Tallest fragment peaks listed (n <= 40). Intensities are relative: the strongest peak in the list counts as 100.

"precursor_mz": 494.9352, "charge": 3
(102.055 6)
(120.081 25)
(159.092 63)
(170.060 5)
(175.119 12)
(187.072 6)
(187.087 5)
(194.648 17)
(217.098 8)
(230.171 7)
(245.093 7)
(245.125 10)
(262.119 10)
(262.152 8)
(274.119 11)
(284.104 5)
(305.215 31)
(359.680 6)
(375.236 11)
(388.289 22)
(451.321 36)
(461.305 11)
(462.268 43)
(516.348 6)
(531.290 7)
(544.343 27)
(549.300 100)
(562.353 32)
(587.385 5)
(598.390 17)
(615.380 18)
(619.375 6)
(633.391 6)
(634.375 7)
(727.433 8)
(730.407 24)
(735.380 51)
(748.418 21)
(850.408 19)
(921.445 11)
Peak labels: 175.119 = y1; 262.152 = y2; 375.236 = y3; 462.268 = y4; 549.300 = y5; 735.380 = y6; 850.408 = y7; 921.445 = y8; 562.353 = b2; 633.391 = b3; 748.418 = b4; 245.125 = y2-17; 531.290 = y5-18; 359.680 = y6-17(2+); 544.343 = b2-18; 615.380 = b3-18; 730.407 = b4-18; 102.055 = a1; 187.072 = int(AD); 274.119 = int(WS); 619.375 = int(K[TMTpro]AD); 159.092 = Imm-W; 305.215 = cleaved tag
Assignment: EK[TMTpro]ADWSSLSR (prob. 99%)
Monoisotopic mass: 1481.7799 Da; Cleavages seen: 8 of 9; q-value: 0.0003; Protein match: Cytochrome c oxidase subunit 4 isoform 1, mitochondrial (Cox4i1, P19783); Species: Mus musculus; Neutral mass: 1481.784 Da; Order not fixed by the main ion series: E1-K2

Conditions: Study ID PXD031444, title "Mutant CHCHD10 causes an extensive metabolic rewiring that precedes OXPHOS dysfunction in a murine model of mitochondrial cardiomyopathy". The specimen is from Mus musculus. Conditions of this sample: material: heart. The peptides come from proteins digested with trypsin. Spectra from Orbitrap Fusion Lumos, fragmentation method HCD.